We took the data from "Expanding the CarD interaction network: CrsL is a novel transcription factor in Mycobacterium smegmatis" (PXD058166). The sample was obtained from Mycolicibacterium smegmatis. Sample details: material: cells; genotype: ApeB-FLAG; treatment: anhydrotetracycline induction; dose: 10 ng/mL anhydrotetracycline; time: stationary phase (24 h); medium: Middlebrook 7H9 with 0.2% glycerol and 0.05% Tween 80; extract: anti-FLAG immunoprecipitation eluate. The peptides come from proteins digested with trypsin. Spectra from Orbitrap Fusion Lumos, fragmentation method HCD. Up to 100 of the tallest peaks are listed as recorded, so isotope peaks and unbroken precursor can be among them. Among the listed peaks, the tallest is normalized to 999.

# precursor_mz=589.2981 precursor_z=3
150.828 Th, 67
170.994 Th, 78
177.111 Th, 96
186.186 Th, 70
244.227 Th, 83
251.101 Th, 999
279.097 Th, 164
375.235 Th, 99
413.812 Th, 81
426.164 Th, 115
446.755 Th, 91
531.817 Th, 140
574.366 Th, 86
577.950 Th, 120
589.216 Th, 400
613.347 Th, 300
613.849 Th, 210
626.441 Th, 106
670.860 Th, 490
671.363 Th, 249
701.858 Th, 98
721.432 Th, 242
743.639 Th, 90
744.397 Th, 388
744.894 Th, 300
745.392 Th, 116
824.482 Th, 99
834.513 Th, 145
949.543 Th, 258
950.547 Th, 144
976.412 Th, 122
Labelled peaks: 375.235 y3 +TVR; 574.366 y5 +KA; 721.432 y6 +F; 834.513 y7 +I; 949.543 y8 +D; 531.817 y9(2+) +L; 613.347 y10(2+) +Y; 670.860 y11(2+) +D; 744.397 y12(2+) +F; 279.097 b2 +DY; 426.164 b3 +F; 251.101 a2; 613.849 y10(2+)+i; 671.363 y11(2+)+i; 744.894 y12(2+)+i; 745.392 y12(2+)+2i; 950.547 y8+i
Candidate sequences: {"DYFDYLDIFKATVR": "near certain, 99%"}
PTMs: none
Formula: C84H120N18O24
Calculated mass: 1764.8723 Da
Share of listed intensity explained: 73%
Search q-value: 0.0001
Precursor neutral mass: 1764.872 Da
Residues the ladder does not order: D1-Y2, K10-A11, T12-R14